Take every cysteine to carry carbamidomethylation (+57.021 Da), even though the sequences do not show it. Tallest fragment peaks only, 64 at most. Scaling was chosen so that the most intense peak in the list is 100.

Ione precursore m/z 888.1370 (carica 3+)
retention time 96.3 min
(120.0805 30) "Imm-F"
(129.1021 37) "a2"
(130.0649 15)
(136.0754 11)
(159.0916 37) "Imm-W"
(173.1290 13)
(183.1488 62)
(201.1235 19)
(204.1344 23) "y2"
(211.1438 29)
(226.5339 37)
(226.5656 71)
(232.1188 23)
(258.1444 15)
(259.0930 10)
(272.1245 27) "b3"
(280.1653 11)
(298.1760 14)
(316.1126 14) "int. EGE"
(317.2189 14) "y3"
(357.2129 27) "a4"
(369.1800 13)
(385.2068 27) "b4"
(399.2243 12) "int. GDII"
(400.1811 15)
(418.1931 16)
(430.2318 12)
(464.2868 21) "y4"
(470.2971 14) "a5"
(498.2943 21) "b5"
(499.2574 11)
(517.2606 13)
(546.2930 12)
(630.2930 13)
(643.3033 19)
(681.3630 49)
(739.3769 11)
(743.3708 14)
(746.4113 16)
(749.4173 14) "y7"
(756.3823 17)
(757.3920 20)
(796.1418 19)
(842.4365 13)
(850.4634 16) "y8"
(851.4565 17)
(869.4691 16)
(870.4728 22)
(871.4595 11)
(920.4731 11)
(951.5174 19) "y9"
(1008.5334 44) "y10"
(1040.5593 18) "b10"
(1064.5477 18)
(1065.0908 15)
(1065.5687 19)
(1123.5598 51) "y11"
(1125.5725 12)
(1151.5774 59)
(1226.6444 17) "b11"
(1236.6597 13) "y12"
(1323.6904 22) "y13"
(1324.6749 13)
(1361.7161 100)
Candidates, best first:
1) VGDIIVKEGEWLSIDGTTGEVFLGK (prob. 99%)
Mods: none
Formula: C121H192N28O39
Matched intensity: 36%
Backbone bonds with an ion: 15 of 24
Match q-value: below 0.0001
Source protein: Pyruvate, phosphate dikinase (Ferpe_0884, H9UBV4)
Position in protein: 490-514
Taxon: Fervidobacterium pennivorans

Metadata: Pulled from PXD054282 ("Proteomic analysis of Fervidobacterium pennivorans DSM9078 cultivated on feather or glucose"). Organism(s): Fervidobacterium pennivorans DSM 9078. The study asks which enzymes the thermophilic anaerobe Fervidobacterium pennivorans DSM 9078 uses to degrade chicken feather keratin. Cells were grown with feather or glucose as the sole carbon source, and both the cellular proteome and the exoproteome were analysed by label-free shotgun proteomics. Sample conditions: strain: DSM 9078; genome: CP003260. Enzyme used for proteolysis: trypsin. What were the spectra measured on? Orbitrap Exploris 480.